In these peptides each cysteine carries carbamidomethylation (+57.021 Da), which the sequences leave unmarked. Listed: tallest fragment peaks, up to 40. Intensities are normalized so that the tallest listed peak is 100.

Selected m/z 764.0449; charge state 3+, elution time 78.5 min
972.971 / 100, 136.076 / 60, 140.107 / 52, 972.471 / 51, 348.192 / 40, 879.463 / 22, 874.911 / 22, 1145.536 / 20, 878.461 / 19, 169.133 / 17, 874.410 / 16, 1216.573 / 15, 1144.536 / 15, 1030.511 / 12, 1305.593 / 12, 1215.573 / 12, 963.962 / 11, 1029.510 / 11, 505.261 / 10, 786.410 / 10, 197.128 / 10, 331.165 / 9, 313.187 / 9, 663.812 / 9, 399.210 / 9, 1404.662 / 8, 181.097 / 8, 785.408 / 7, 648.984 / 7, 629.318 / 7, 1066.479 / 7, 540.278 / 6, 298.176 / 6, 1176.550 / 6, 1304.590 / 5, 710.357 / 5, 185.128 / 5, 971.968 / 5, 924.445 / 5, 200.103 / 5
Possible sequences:
  YK(prop)PVTNQVECHPYLTQEK, probability 0.40
  other, probability 0.60
Measured neutral mass: 2289.113 Da
Peak labels:
136.076: immonium Y
298.176: internal PVT
331.165: b2-NH3
348.192: b2
505.261: y4
540.278: internal PVTNQ
878.461: y7
879.463: y7 M+1
971.968: y16^2
1304.590: y10

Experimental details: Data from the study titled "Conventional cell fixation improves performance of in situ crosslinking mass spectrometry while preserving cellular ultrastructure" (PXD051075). The study's record names Escherichia coli and Homo sapiens. The study tests whether pre-fixing cells with 4% formaldehyde, optionally followed by Triton X-100 permeabilization, preserves cell structure and improves in situ protein labeling and crosslinking for crosslinking mass spectrometry. These runs are monovalent NHS-ester labeling experiments in A549 lung carcinoma cells, comparing live cells with formaldehyde-fixed and fixed plus permeabilized cells, to measure the percent of the proteome labeled. Conditions of this sample: strain: A549; material: cells; treatment: no fixation; dose: 1 mM labeling reagent; time: 30 min labeling; medium: Ham's F-12K with 10% FBS. Digested with trypsin. The instrument was Orbitrap Eclipse, and the fragmentation method was HCD.